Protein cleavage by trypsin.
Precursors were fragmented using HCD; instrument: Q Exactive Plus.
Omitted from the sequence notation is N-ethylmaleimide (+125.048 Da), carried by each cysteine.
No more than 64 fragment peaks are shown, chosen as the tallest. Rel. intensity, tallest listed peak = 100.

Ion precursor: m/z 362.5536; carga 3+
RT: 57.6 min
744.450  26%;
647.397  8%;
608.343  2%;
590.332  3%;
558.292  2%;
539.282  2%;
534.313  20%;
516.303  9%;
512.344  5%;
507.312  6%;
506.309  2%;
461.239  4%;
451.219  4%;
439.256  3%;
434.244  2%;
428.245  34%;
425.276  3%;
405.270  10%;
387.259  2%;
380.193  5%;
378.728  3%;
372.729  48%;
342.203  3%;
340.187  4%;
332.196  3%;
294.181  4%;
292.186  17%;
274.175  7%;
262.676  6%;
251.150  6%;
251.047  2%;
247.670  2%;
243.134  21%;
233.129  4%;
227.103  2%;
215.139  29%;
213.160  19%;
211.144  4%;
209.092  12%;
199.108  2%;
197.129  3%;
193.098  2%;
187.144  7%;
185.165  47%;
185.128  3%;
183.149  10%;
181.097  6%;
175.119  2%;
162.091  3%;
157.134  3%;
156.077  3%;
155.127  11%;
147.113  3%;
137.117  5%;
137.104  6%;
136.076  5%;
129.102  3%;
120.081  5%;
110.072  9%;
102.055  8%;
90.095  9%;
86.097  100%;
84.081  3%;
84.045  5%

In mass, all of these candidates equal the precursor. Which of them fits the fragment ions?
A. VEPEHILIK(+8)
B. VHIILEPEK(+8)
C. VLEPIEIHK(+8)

C, which is VLEPIEIHK(+8). b and y ion matches: 1 for A, 1 for B and 10 for C.

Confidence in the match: confident, 99%
Marked peaks: 84.045 imm. E-H2O, 86.097 imm. L/I, 102.055 imm. E, 110.072 imm. H, 137.117 y1-H2O, 155.127 y1, 183.149 int(PI-CO), 185.165 a2, 199.108 int(EP-CO), 209.092 int(EP-H2O), 211.144 int(PI), 213.160 b2, 215.139 int(LE-CO), 227.103 int(EP), 243.134 int(LE), 251.150 int(IH), 274.175 y2-H2O, 292.186 y2, 340.187 int(LEP), 342.203 b3, 372.729 y6 2+, 380.193 int(EIH), 387.259 y3-H2O, 405.270 y3, 428.245 y7-H2O 2+, 439.256 b4, 516.303 y4-H2O, 534.313 y4, 590.332 int(PIEIH), 647.397 y5, 744.450 y6